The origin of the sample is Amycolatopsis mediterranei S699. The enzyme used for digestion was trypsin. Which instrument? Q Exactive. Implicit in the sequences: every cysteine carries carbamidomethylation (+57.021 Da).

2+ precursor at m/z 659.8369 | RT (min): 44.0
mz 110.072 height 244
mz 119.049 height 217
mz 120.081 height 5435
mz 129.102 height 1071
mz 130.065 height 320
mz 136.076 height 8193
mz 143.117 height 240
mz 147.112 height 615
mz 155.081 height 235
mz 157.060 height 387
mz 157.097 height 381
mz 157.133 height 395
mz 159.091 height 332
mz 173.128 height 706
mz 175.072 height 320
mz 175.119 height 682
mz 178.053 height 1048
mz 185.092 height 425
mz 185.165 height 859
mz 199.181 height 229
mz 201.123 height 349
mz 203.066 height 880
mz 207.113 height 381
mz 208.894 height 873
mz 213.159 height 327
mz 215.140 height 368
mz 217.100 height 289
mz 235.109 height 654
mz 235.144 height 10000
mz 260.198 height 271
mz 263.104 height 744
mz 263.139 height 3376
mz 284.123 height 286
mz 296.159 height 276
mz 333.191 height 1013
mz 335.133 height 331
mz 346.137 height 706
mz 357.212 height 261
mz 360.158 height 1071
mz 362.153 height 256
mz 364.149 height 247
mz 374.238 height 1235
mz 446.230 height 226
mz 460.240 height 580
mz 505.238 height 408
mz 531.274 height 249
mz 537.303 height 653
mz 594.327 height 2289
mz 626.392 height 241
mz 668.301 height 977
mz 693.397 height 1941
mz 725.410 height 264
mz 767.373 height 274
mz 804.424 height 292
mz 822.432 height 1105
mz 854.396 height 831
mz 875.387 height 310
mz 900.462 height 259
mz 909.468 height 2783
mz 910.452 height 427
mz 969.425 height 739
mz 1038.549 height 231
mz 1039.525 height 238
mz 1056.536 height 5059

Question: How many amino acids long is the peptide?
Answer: It contains 11 residues.

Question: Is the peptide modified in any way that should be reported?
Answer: Nope.

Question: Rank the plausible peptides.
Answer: YVFSEVGYNLK - 0.99

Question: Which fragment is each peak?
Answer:
| m/z | ion |
|---|---|
| 120.081 | Imm-F |
| 129.102 | y1-H2O |
| 136.076 | Imm-Y |
| 147.112 | y1 |
| 157.097 | int. VG |
| 207.113 | int. FS-CO |
| 235.109 | int. FS |
| 235.144 | a2 |
| 260.198 | y2 |
| 263.139 | b2 |
| 335.133 | int. GYN |
| 346.137 | int. FSE-H2O |
| 357.212 | y3-NH3 |
| 364.149 | int. FSE |
| 374.238 | y3 |
| 446.230 | y8-H2O++ |
| 537.303 | y4 |
| 594.327 | y5 |
| 693.397 | y6 |
| 804.424 | y7-H2O |
| 822.432 | y7 |
| 909.468 | y8 |
| 1039.525 | y9-NH3 |
| 1056.536 | y9 |
Another precursor seems to contribute: SDFDSVYGDWK [z=2] - b2 203.066, y2 333.191, y4 505.238, y5 668.301, y6 767.373, y8 969.425